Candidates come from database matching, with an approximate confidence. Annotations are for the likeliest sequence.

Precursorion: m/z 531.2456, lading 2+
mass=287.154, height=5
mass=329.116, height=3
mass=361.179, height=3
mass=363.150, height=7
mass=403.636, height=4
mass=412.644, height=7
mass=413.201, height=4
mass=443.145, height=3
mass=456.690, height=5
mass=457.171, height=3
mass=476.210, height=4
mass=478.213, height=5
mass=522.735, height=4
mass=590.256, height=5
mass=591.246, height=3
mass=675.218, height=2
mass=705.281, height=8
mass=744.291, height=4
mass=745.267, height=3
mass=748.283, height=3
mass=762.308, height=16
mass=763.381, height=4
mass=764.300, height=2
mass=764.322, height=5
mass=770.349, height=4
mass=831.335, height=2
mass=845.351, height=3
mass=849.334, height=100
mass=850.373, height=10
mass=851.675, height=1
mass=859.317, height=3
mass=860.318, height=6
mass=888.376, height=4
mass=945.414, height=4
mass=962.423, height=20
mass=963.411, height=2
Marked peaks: 361.18 -> y3, 476.21 -> y4, 590.26 -> y5, 705.28 -> y6, 762.31 -> y7, 849.33 -> y8, 962.42 -> y9, 744.29 -> y7-H2O, 745.27 -> y7-NH3, 831.34 -> y8-H2O, 522.74 -> p-NH3++
Candidate: VLSGDNDGER
Chance of being right: 99%
Next best: none
Calculated monoisotopic mass: 1060.4785 Da
Intensity explained: 62%
Bonds covered: 7 of 9
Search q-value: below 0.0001
Observed mass: 1060.477 Da
Residues the ladder does not order: G8-R10

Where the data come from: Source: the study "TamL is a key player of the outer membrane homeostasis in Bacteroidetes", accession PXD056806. In terms of species, the sample is from Flavobacterium johnsoniae. Conditions of this sample: medium: CYE medium. Proteolytic enzyme: trypsin. Instrument = timsTOF Pro.